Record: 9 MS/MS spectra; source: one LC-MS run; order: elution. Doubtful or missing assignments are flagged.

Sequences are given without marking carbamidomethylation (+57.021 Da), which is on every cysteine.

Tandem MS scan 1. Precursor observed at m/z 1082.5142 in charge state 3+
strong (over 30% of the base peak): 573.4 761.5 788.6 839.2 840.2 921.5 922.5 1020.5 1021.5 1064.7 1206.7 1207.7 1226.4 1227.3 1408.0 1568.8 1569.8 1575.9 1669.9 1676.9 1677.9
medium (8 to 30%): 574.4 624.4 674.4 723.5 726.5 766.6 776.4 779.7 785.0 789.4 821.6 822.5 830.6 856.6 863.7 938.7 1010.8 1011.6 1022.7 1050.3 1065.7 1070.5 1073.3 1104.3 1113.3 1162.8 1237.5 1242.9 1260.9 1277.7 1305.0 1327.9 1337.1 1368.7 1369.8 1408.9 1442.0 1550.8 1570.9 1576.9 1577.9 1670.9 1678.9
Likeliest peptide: TTDLPEDQTHVMTVTPNSAWVCSTPTLSR via the M+1 peak - about even, 50%; or TTDLPEDQTHVMTVTPN(deam)SAWVCSTPTLSR - less likely, 25%; or TTDLPEDQ(deam)THVMTVTPNSAWVCSTPTLSR - less likely, 15%
Deamidation and a 13C precursor both add about 1 Da.
Observed mass: 3244.521 Da (M+1 peak)
Fragment ions for the leading candidate: 573.4 is y5, 574.4 is y5 M+1, 674.4 is y6, 761.5 is y7, 785.0 is b14++, 788.6 is y14++, 839.2 is y15++, 863.7 is y23+++, 921.5 is y8, 922.5 is y8 M+1, 1104.3 is b20-H2O++, 1113.3 is b20++, 1162.8 is b21++, 1206.7 is y10, 1207.7 is y10 M+1, 1242.9 is b22++, 1277.7 is y11, 1327.9 is b24-H2O++, 1337.1 is b24++, 1368.7 is b12, 1408.0 is y25++, 1550.8 is b14-H2O, 1568.8 is b14, 1569.8 is b14 M+1, 1575.9 is y14, 1576.9 is y14 M+1, 1669.9 is b15, 1670.9 is b15 M+1, 1676.9 is y15, 1677.9 is y15 M+1

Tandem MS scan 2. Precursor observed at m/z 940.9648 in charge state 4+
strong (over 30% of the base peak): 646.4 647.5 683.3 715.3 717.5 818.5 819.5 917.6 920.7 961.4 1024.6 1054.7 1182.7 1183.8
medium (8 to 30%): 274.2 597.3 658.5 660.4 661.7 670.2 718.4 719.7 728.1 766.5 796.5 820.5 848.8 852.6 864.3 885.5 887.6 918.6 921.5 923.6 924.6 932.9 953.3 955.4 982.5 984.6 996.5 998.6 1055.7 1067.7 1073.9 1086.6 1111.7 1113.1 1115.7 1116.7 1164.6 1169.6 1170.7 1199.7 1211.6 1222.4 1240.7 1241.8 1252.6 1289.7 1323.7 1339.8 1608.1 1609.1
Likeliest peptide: EADRQDAVILAHNYQDPQIQ(deam)DVADHVGDSLALSR - less likely, 35%; or EADRQDAVILAHNYQDPQIQDVADHVGDSLALSR via the M+1 peak - less likely, 30%; or EADRQDAVILAHNYQDPQ(deam)IQDVADHVGDSLALSR - less likely, 15%; or EADRQDAVILAHNYQ(deam)DPQIQDVADHVGDSLALSR - less likely, 5%
Observed mass: 3759.830 Da
Fragment ions for the leading candidate: 646.4 is y6, 660.4 is b12++, 715.3 is b6, 717.5 is b13++, 728.1 is y14++, 818.5 is y8, 819.5 is y8 M+1, 885.5 is b8, 917.6 is y9, 918.6 is y9 M+1, 920.7 is b16++, 961.4 is y18++, 998.6 is b9, 1054.7 is y10, 1055.7 is y10 M+1, 1111.7 is b10, 1164.6 is y21++ or b11-H2O, 1169.6 is y11, 1182.7 is b11, 1183.8 is b11 M+1, 1211.6 is b21++ or y33+++, 1240.7 is y12, 1241.8 is y12 M+1, 1339.8 is y13

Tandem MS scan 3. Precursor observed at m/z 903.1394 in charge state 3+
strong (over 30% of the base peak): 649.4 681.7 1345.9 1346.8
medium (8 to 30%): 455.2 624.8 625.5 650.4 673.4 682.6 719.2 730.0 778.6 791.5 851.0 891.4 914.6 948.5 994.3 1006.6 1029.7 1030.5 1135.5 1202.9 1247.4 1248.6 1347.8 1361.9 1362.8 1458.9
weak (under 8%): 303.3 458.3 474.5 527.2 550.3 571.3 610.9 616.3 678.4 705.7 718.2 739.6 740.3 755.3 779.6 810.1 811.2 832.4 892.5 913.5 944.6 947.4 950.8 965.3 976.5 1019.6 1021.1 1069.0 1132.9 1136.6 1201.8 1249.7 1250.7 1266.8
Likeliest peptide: HKPDAELIDSAAIPLEDLEPLYTR via the M+1 peak - almost certain, 99%
Formula: C121H192N30O40; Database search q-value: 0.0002; Source protein: Tetrapyrrole methylase, putative precorrin-3 methylase, CbiF (H641_08797, U1GEG9); Observed mass: 2706.396 Da (M+1 peak)
Fragment ions: 624.8 is b12++ or y10++, 649.4 is y5, 650.4 is y5 M+1, 673.4 is y11++, 678.4 is b6, 681.7 is b13++, 719.2 is b20+++, 730.0 is y12++ or b14++, 778.6 is y6, 779.6 is y6 M+1, 791.5 is b7, 851.0 is b16++, 891.4 is y7, 892.5 is y7 M+1, 965.3 is b18++, 1006.6 is y8, 1019.6 is b9, 1029.7 is b19++, 1135.5 is y9, 1136.6 is y9 M+1, 1248.6 is y10 or b12, 1266.8 is b23++, 1345.9 is y11, 1346.8 is y11 M+1, 1361.9 is b13, 1458.9 is y12 or b14

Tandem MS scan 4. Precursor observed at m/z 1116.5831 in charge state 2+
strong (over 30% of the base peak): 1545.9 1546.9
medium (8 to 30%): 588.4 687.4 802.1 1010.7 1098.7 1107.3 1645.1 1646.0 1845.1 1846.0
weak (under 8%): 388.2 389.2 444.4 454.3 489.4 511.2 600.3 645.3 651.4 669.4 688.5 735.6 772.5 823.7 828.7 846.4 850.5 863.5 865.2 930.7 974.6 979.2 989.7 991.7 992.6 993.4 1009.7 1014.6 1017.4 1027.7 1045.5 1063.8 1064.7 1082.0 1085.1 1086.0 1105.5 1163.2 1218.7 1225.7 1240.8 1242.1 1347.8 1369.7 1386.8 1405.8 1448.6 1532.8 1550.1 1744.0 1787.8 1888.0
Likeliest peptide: SKGN(deam)TVVPTEIIEQFGADAVR - highly likely, 95%
Formula: C97H158N26O34; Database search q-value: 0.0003; Source protein: Valine--tRNA ligase (valS, A0A9X5LTV8); Observed mass: 2231.152 Da
Fragment ions: 388.2 is b4, 489.4 is b5, 588.4 is y6 or b6, 669.4 is b7-H2O, 687.4 is b7, 688.5 is b7 M+1, 863.5 is y8, 974.6 is y9-H2O, 992.6 is y9, 993.4 is y9 M+1, 1014.6 is b10, 1107.3 is parent-H2O++, 1218.7 is y11, 1240.8 is b12, 1347.8 is y12, 1369.7 is b13, 1545.9 is y14, 1546.9 is y14 M+1, 1645.1 is y15, 1646.0 is y15 M+1, 1744.0 is y16, 1845.1 is y17, 1846.0 is y17 M+1, 1888.0 is b18

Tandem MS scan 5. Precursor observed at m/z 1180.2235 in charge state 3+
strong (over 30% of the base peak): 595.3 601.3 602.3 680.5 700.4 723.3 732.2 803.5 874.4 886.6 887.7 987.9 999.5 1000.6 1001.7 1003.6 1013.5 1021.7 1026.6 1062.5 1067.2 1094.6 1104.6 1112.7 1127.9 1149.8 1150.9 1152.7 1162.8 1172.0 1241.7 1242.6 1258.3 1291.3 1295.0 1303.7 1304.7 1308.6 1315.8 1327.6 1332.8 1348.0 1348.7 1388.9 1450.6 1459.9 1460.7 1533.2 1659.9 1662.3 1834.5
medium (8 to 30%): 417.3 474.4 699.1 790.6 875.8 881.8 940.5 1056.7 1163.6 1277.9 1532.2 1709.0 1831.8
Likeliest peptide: SRLEDVSVLLEFAAEGDDEDSEKEAEQELER via the M+1 peak - highly likely, 95%
Formula: C147H233N39O62; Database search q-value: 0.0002; Source protein: Peptide chain release factor 2 (prfB, A0A9X5LTY6); Observed mass: 3537.649 Da (M+1 peak)
Fragment ions: 417.3 is y3, 601.3 is b5, 602.3 is b5 M+1, 700.4 is b6, 803.5 is y6, 874.4 is y7, 886.6 is b8, 999.5 is b9, 1003.6 is y8, 1094.6 is b10-H2O, 1112.7 is b10, 1150.9 is y30+++, 1241.7 is b11, 1332.8 is b24++, 1388.9 is b12, 1459.9 is b13, 1460.7 is b13 M+1, 1659.9 is b15, 1831.8 is b17

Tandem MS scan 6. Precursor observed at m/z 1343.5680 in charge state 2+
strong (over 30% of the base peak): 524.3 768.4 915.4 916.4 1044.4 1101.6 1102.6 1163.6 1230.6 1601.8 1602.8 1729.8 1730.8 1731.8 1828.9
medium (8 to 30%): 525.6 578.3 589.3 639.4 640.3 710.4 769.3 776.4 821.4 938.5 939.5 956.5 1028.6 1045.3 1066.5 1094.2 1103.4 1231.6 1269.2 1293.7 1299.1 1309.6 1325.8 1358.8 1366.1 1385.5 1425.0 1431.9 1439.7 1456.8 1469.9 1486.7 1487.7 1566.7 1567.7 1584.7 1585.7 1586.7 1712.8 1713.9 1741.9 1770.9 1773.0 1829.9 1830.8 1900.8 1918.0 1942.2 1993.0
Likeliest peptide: EQGYESYVQDQQEWFEDYWR via the M+1 peak - almost certain, 99%
Formula: C122H157N29O41; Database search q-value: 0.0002; Observed mass: 2685.121 Da (M+1 peak)
Fragment ions: 524.3 is y3, 589.3 is b5-H2O, 639.4 is y4, 768.4 is y5, 769.3 is y5 M+1, 915.4 is y6, 916.4 is y6 M+1, 938.5 is b8-H2O, 956.5 is b8, 1066.5 is b9-H2O, 1101.6 is y7, 1102.6 is y7 M+1, 1230.6 is y8, 1231.6 is y8 M+1, 1309.6 is b11-H2O, 1486.7 is y10, 1487.7 is y10 M+1, 1566.7 is b13-H2O, 1567.7 is b13-NH3, 1584.7 is b13, 1585.7 is b13 M+1, 1601.8 is y11, 1712.8 is y12-NH3, 1713.9 is y12-NH3 M+1, 1729.8 is y12, 1730.8 is y12 M+1, 1770.9 is b14, 1828.9 is y13, 1829.9 is y13 M+1, 1900.8 is b15-NH3, 1918.0 is b15

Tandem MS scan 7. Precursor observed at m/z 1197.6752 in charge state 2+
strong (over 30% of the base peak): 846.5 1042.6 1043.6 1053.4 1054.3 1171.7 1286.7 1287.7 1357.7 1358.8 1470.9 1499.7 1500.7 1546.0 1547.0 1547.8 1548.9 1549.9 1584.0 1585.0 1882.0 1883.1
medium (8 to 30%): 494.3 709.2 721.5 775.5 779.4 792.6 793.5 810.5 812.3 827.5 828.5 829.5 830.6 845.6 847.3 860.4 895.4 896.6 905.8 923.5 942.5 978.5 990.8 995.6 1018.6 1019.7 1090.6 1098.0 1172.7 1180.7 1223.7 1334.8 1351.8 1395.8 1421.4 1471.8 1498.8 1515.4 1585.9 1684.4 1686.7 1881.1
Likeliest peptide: ALITNPTVLLADEPVSALDVSVR via the M+1 peak - highly likely, 90%
Formula: C106H181N27O35; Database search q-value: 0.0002; Source protein: ABC transporter, ATP-binding protein (H641_02108, U1GMG3); Observed mass: 2393.336 Da (M+1 peak)
Fragment ions: 792.6 is b8-H2O or y15++, 810.5 is b8, 828.5 is y8-H2O, 846.5 is y8, 847.3 is y8 M+1, 923.5 is b9, 1018.6 is b10-H2O, 1042.6 is y10, 1043.6 is y10 M+1, 1090.6 is b11-NH3, 1171.7 is y11, 1172.7 is y11 M+1, 1286.7 is y12, 1287.7 is y12 M+1, 1334.8 is b13-NH3, 1351.8 is b13, 1357.7 is y13, 1358.8 is y13 M+1, 1470.9 is y14, 1471.8 is y14 M+1, 1547.8 is b15, 1584.0 is y15, 1585.0 is y15 M+1, 1881.1 is y18

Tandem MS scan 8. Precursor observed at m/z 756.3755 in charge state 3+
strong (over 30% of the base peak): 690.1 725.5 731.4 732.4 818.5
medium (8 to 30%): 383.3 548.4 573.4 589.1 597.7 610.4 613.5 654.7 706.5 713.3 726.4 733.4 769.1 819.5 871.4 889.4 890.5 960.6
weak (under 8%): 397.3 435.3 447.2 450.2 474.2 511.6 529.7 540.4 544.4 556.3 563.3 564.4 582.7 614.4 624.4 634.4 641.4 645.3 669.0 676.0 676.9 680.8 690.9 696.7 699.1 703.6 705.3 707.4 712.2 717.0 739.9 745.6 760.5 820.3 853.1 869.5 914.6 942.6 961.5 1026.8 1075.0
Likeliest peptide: DN(deam)SGAAIAHAITALAASPALCDR - more likely than not, 80%; or other - less likely, 20%
Observed mass: 2266.105 Da
Fragment ions: 450.2 is y3, 563.3 is y4, 589.1 is b13-H2O++, 597.7 is b13++, 613.5 is b7-NH3, 634.4 is y5, 654.7 is b14++, 690.1 is b15++, 706.5 is y14-H2O++, 713.3 is y6-H2O, 725.5 is b16++, 731.4 is y6, 732.4 is y6 M+1, 769.1 is b17++, 818.5 is y7, 853.1 is b19++, 871.4 is y8-H2O, 889.4 is y8, 942.6 is y9-H2O, 960.6 is y9, 961.5 is y9 M+1

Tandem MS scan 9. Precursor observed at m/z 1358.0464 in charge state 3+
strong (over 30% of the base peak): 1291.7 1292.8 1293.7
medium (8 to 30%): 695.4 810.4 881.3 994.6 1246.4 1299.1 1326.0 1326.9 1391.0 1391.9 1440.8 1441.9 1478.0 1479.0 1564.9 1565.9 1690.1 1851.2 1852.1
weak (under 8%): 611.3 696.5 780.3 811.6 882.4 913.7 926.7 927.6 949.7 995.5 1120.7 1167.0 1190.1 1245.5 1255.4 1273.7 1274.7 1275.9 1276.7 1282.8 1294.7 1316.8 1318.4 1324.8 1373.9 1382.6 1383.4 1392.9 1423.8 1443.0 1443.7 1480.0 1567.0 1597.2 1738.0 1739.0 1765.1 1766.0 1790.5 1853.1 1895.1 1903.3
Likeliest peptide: LRPPFPAVAGLYASPTVINN(deam)VESISSVPSILAN(deam)GAAWYK - less likely, 20%; or LRPPFPAVAGLYASPTVIN(deam)NVESISSVPSILAN(deam)GAAWYK - less likely, 15%; or LRPPFPAVAGLYASPTVINNVESISSVPSILAN(deam)GAAWYK via the M+1 peak - less likely, 5%; or other - about even, 60%
Observed mass: 4071.117 Da
Fragment ions for the leading candidate: 611.3 is b5, 695.4 is y6, 696.5 is y6 M+1, 810.4 is y7, 881.3 is y8, 882.4 is y8 M+1, 949.7 is b9, 994.6 is y9, 995.5 is y9 M+1, 1273.7 is y12-H2O, 1282.8 is b12, 1291.7 is y12, 1292.8 is y12 M+1, 1316.8 is y25++, 1326.0 is a13, 1373.9 is y13-NH3, 1391.0 is y13 or b27++, 1423.8 is b14-NH3, 1440.8 is b14, 1564.9 is y15, 1738.0 is b17, 1739.0 is b17 M+1, 1765.1 is y17, 1766.0 is y17 M+1, 1851.2 is b18, 1852.1 is b18 M+1

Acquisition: The sample under study is from Cutibacterium granulosum DSM 20700. Protease used: trypsin. Precursors were fragmented using CID; instrument: Orbitrap Fusion Lumos. The fragment scans are low resolution (about ±0.5 m/z).